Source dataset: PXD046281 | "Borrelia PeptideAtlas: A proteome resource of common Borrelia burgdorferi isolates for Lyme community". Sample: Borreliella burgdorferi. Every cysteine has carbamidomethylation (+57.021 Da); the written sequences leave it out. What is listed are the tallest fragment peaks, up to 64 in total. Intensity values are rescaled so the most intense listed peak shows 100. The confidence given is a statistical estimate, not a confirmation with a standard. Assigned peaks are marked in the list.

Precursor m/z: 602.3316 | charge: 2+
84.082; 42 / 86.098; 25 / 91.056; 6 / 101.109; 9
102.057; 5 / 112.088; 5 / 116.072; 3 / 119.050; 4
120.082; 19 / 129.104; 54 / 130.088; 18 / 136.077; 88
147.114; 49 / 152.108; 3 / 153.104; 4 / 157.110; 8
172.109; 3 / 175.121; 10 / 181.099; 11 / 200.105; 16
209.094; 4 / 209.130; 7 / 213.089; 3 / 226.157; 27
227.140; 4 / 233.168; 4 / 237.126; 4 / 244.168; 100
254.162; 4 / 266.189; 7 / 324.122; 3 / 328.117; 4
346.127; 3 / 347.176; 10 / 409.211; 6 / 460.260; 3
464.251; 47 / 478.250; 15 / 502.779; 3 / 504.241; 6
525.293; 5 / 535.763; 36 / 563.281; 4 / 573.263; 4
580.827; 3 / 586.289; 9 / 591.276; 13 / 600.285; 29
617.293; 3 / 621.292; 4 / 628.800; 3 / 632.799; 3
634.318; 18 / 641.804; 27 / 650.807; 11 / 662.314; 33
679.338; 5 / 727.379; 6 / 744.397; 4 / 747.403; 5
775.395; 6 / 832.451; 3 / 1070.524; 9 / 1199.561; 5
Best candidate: not identified
Measured neutral mass: 1202.649 Da